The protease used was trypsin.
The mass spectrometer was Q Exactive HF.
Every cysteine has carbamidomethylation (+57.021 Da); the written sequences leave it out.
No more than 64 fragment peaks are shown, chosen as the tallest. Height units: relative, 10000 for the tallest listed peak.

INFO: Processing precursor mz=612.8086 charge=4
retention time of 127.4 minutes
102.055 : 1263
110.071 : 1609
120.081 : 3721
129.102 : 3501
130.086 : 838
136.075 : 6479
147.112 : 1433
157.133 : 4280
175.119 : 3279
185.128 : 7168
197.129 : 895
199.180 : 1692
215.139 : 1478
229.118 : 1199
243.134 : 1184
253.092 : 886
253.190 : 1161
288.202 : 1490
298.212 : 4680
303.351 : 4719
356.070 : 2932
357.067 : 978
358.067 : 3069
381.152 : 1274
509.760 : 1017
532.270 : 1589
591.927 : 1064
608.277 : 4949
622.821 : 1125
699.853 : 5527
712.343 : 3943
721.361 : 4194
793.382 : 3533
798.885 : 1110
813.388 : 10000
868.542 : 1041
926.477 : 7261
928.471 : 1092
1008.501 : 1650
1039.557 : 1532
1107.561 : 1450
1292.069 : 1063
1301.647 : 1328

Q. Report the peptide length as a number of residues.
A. Peptide length = 21 residues.

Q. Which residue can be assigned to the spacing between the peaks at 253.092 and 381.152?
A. Peak-to-peak difference 128.060; matches glutamine (Q), residue mass 128.059.

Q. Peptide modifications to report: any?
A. The answer is no.

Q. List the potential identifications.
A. DHQINIIDTPGHVDFTIEVER (confident, 99%)

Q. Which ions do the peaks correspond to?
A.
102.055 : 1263 imm(E)
110.071 : 1609 imm(H)
120.081 : 3721 imm(F)
129.102 : 3501 unassigned
130.086 : 838 unassigned
136.075 : 6479 unassigned
147.112 : 1433 unassigned
157.133 : 4280 unassigned
175.119 : 3279 y(1)
185.128 : 7168 unassigned
197.129 : 895 unassigned
199.180 : 1692 unassigned
215.139 : 1478 unassigned
229.118 : 1199 unassigned
243.134 : 1184 unassigned
253.092 : 886 b(2)
253.190 : 1161 unassigned
288.202 : 1490 unassigned
298.212 : 4680 unassigned
303.351 : 4719 unassigned
356.070 : 2932 unassigned
357.067 : 978 unassigned
358.067 : 3069 unassigned
381.152 : 1274 b(3)
509.760 : 1017 unassigned
532.270 : 1589 y(4)
591.927 : 1064 unassigned
608.277 : 4949 b(5)
622.821 : 1125 y(10)++
699.853 : 5527 y(12)++
712.343 : 3943 b(13)-NH3++
721.361 : 4194 b(6)
793.382 : 3533 unassigned
798.885 : 1110 y(14)-H2O++
813.388 : 10000 unassigned
868.542 : 1041 unassigned
926.477 : 7261 unassigned
928.471 : 1092 unassigned
1008.501 : 1650 y(8)
1039.557 : 1532 unassigned
1107.561 : 1450 y(9)
1292.069 : 1063 unassigned
1301.647 : 1328 y(11)
Probably co-isolated: ALILTTGTFMR, 2+, precursor 612.34. Ions: b(2) 185.13, b(3) 298.21, y(7) 813.39, y(8) 926.48, y(9) 1039.56